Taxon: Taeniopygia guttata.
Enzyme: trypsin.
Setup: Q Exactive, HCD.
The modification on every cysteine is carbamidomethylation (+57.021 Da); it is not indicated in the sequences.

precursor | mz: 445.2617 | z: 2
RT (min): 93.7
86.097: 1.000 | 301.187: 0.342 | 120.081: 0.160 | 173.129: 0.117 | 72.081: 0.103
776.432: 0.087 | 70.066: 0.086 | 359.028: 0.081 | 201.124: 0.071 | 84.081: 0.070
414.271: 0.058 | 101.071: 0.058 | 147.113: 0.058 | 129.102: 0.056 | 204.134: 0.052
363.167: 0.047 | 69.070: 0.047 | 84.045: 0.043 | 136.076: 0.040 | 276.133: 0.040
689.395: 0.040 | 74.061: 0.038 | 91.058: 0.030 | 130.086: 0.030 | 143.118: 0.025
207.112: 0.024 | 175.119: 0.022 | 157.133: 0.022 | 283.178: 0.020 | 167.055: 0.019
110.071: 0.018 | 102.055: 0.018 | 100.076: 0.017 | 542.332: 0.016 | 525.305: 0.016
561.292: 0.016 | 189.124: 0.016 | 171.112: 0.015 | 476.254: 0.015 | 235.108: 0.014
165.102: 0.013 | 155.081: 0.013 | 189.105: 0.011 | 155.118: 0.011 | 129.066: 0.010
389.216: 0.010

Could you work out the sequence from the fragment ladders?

With m/z 445.2617 and charge 2+, the precursor has a neutral mass of 888.509 Da.

Take water plus a proton (19.018) as the start and read the y series from the C-terminus:
y1 147.113: +128.095 = K
y2 204.134: +57.021 = G
y3 301.187: +97.053 = P
y4 414.271: +113.084 = L/I
y5 542.332: +128.061 = Q
y6 689.395: +147.063 = F
y7 776.432: +87.037 = S
Delta mass, final y ion to intact peptide (MH+): 113.08 = L/I

b series, N-terminal residue first, counted from a proton (1.007):
b2 201.124: +200.117 = maybe L/I + S, or T + V; order not shown
b4 476.254: +275.130 = maybe F + Q, or K + M(+15.99); order not shown

This spectrum was matched to ISFQLPGK, which has a computed mass of 888.507 Da. These steps cannot tell L from I.

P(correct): 99%
Annotation:
86.097 imm L/I
301.187 y3
120.081 imm F
173.129 a2
776.432 y7
70.066 imm P
201.124 b2
84.081 imm K-NH3
414.271 y4
101.071 imm Q
147.113 y1
129.102 y1-H2O
204.134 y2
363.167 SFQ internal
84.045 imm Q-NH3
276.133 FQ internal
689.395 y6
130.086 y1-NH3
207.112 SF-CO internal
283.178 y3-H2O
542.332 y5
525.305 y5-NH3
476.254 b4
235.108 SF internal
155.081 PG internal
389.216 FQL internal